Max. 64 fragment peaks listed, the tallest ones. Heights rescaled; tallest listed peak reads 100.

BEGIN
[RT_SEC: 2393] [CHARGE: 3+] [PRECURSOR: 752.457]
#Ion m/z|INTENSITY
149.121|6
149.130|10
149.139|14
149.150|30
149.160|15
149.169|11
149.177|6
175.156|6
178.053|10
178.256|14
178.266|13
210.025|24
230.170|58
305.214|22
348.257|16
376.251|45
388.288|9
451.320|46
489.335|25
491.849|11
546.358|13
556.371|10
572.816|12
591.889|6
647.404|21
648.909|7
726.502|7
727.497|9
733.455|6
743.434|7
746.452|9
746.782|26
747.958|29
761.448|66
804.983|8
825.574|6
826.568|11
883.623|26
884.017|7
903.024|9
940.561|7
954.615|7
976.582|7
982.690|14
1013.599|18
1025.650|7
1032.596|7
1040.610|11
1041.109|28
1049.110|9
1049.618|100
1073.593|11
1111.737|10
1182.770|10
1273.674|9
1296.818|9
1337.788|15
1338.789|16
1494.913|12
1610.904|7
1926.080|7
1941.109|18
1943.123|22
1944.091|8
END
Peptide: (tmtpro)-ALGTNPTNAEVK(tmtpro)K(tmtpro) - 99%
Matched intensity: 47% | Bond coverage: 11 of 12 | Protein's organism: Mus musculus | Precursor neutral mass: 2254.349 Da | Residues the ladder does not order: P6-T7
Peak annotations: 761.448 is b5 | 451.320 is y1 | 376.251 is b1 | 747.958 is y8++ | 746.782 is parent-NH3+++ | 883.623 is y2 | 489.335 is b2 | 305.214 is whole tag | 647.404 is b4 | 348.257 is a1 | 982.690 is y3 | 546.358 is b3 | 1494.913 is y8 | 1073.593 is b8 | 491.849 is y3++ | 556.371 is y4++ | 1182.770 is y5 | 1111.737 is y4 | 1273.674 is b10 | 1296.818 is y6 | 903.024 is b12++ | 746.452 is parent-H2O+++ | 804.983 is y9++ | 648.909 is y6++ | 743.434 is b5-H2O | 940.561 is y12++ | 884.017 is y11++ | 591.889 is y5++ | 733.455 is a5

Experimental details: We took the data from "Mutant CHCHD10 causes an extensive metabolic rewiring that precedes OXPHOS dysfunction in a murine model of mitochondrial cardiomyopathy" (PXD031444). The sample was sourced from Mus musculus. The proteins underwent trypsin digestion. How were the spectra acquired? On Orbitrap Fusion Lumos, using HCD.